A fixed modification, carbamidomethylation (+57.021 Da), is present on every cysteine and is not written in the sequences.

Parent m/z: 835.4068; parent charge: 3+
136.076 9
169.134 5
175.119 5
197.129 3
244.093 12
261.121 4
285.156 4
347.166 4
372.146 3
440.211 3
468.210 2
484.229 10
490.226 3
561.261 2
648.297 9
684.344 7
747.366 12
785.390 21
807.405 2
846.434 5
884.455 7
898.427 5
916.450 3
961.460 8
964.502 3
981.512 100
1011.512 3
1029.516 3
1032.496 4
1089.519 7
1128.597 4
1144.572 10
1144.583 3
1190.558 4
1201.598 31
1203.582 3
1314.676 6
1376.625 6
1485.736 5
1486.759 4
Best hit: GADQLEEYLGNLGYPVTSIHGDR
Chance of being right: 99%
Modified residues: none
Precursor mass error: +0.3 ppm
Protein's organism: Trichoplusia ni
Explained peaks:
136.076 imm. Y
169.134 internal-PV-CO
175.119 y1
197.129 internal-PV
244.093 b3
285.156 internal-LGN
347.166 y3
372.146 b4
468.210 b5-NH3
484.229 y4
684.344 y6
785.390 y7
884.455 y8
964.502 y9-NH3
981.512 y9
1144.572 y10
1201.598 y11
1314.676 y12
1485.736 y14

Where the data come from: Species in the dataset: Spodoptera frugiperda and Trichoplusia ni. Conditions of this sample: strain: High Five; material: cells; extract: tryptic peptides, high pH reversed-phase prefractionated; method: MaxQuant Andromeda peak list, HCD FTMS. Protein digestion was performed with trypsin. Fragment m/z values are singly charged equivalents where a charge could be assigned, and as recorded otherwise.